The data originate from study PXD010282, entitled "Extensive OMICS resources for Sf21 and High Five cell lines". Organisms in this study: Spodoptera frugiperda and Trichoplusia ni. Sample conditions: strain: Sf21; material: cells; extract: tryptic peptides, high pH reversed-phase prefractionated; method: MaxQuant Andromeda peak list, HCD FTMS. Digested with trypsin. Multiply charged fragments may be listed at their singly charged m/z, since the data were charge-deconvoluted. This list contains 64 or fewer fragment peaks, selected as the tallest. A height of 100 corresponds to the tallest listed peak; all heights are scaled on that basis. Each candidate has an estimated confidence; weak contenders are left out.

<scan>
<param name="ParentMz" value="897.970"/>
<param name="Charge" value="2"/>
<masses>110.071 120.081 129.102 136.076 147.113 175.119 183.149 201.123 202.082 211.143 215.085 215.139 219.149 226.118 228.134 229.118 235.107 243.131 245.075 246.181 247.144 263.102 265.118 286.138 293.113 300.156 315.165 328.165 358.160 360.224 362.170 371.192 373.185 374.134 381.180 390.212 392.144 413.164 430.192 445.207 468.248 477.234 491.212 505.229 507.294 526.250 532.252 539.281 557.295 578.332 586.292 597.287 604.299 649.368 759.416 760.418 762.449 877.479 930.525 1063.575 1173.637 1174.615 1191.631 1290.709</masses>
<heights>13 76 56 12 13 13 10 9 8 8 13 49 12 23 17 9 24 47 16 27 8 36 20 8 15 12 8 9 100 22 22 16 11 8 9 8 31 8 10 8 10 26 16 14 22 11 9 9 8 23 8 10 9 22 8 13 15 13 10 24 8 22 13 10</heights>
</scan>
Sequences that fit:
#1 IEDFVQSVDIAAFNKV	0.99
Explained intensity: 70%
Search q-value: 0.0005
From protein: Probable elongation factor 1-delta isoform X1 (LOC118279562, A0A2H1WYK3)
Protein positions: 251-266
Protein's organism: Spodoptera frugiperda
Neutral mass: 1793.925 Da
Interpreted peaks: y2 +KV = 246.18 | y3 +N = 360.22 | y4 +F = 507.29 | y5 +A = 578.33 | y6 +A = 649.37 | y7 +I = 762.45 | y8 +D = 877.48 | y10 +SV = 1063.58 | y11 +Q = 1191.63 | y12 +V = 1290.71 | b2 +IE = 243.13 | b3 +D = 358.16 | b4 +F = 505.23 | b5 +V = 604.30 | y11-H2O = 1173.64 | y11-NH3 = 1174.62 | b5-H2O = 586.29 | a2 = 215.14 | a4 = 477.23 | internal-DI-CO = 201.12 | internal-FV-CO = 219.15 | internal-VQ = 228.13 | internal-DI = 229.12 | internal-DF-CO = 235.11 | internal-ED = 245.08 | internal-FV = 247.14 | internal-DF = 263.10 | internal-DIA = 300.16 | internal-VQS = 315.17 | internal-DFV = 362.17 | internal-DIAA = 371.19 | internal-EDF-H2O = 374.13 | internal-FNK = 390.21 | internal-EDF = 392.14 | internal-QSVD = 430.19 | internal-EDFV = 491.21 | imm. F = 120.08